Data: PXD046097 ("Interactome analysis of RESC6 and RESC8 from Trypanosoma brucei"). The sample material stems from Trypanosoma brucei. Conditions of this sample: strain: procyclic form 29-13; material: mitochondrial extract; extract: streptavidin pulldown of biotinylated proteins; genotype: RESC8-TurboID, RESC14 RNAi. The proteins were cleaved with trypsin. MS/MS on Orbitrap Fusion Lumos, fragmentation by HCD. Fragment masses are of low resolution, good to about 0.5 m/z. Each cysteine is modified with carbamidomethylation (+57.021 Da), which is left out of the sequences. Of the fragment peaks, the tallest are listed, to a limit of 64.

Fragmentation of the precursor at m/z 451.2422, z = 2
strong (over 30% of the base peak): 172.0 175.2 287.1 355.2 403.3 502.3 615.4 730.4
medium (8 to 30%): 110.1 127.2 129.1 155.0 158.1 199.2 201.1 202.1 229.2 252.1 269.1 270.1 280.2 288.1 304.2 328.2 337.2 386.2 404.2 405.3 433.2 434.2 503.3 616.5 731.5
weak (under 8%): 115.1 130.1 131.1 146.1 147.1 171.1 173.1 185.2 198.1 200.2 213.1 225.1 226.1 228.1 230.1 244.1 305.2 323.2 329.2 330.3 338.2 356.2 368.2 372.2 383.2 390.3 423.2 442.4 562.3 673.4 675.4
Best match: GNDLVVER [99%]
PTMs: none
Chemical formula: C37H64N12O14
Mass error: +3.7 ppm
Share of listed intensity explained: 59%
Bond coverage: 6 of 7
Taxon: Trypanosoma brucei
Residues whose order the peaks leave open: G1-N2
Fragment annotation: b2-NH3 155.0, y1-NH3 158.1, b2 172.0, y1 175.2, b3-H2O 269.1, b3-NH3 270.1, b3 287.1, y2 304.2, a4 372.2, b4-NH3 383.2, y3-NH3 386.2, y3 403.3, y3 13C 404.2, y4 502.3, y4 13C 503.3, y5 615.4, y5 13C 616.5, y6 730.4, y6 13C 731.5